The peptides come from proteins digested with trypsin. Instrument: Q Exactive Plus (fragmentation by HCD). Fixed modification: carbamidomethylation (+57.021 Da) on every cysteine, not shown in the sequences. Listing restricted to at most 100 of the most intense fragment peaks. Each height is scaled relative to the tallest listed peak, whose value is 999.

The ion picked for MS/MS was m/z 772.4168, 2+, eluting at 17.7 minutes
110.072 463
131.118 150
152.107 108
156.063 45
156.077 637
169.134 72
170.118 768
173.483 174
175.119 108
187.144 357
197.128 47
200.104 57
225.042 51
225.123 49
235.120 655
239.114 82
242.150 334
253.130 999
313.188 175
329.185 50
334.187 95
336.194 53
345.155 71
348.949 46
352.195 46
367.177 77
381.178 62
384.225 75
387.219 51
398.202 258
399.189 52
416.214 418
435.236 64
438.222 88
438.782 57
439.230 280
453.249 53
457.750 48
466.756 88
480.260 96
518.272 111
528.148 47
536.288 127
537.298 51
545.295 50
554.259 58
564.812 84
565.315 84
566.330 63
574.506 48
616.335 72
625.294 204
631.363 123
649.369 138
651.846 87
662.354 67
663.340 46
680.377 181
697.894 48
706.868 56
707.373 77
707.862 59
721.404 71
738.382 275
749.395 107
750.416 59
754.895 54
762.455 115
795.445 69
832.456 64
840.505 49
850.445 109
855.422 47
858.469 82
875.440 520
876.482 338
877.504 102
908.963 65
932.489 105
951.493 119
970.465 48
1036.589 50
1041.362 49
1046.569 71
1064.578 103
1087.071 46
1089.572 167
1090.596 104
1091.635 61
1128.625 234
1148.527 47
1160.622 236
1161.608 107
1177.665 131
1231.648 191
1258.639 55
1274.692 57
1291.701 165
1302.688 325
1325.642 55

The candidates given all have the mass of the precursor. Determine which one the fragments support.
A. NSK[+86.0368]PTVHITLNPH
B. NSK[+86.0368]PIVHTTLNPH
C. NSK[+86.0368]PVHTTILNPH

Which one? C, NSK[+86.0368]PVHTTILNPH. Matched fragment ions of the b and y series: 11 for A, 10 for B and 16 for C.

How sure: high, 90%
Assigned peaks:
156.077	y1
253.130	y2
367.177	y3
480.260	y4
795.445	y7
932.489	y8
466.756	y8^2
1128.625	y10
564.812	y10^2
416.214	b3
749.395	b6
850.445	b7
951.493	b8
1064.578	b9
1177.665	b10
1291.701	b11
235.120	y2-H2O
457.750	y8-H2O^2
706.868	y12-NH3^2
398.202	b3-H2O
399.189	b3-NH3
1046.569	b9-H2O
1160.622	b10-NH3
1274.692	b11-NH3
721.404	a6
1036.589	a9
334.187	int. PVH
435.236	int. PVHT
439.230	int. VHTT
453.249	int. HTTI
536.288	int. PVHTT
649.369	int. PVHTTI
110.072	imm H
565.315	y10^2 iso1
707.373	y12-NH3^2 iso1